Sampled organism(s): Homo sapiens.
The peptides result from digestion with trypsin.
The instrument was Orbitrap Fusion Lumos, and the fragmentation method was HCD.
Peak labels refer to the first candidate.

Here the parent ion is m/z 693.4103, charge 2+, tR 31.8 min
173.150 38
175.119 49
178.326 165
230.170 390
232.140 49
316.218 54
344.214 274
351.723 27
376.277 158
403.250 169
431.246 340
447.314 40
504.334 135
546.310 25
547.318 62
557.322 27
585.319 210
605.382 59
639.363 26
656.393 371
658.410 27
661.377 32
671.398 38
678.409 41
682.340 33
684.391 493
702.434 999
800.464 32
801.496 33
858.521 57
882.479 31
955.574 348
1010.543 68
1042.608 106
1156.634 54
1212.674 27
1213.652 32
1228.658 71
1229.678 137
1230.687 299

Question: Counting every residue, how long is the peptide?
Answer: Number of residues: 10.

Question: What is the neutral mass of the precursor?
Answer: Multiplying (m/z − 1.00728) by 2 gives a neutral mass of 1384.806 Da.

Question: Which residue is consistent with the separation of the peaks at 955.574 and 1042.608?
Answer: Peak-to-peak difference 87.034; matches serine (S), residue mass 87.032.

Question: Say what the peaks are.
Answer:
376.277 → y1 +K[TMT6plex]
447.314 → y2 +A
504.334 → y3 +G
605.382 → y4 +T
702.434 → y5 +P
351.723 → y5++
801.496 → y6 +V
858.521 → y7 +G
955.574 → y8 +P
1042.608 → y9 +S
344.214 → b1 +[TMT6plex]-N
431.246 → b2 +S
585.319 → b4 +PG
684.391 → b5 +V
882.479 → b7 +PT
1010.543 → b9 +GA
316.218 → a1
403.250 → a2
557.322 → a4
656.393 → a5
230.170 → tag ion

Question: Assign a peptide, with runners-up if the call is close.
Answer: [TMT6plex]-NSPGVPTGAK[TMT6plex] (confidence 99%)

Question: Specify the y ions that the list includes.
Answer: y1, y2, y3, y4, y5, y6, y7, y8 and y9.

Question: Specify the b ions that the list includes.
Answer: b1, b2, b4, b5, b7 and b9.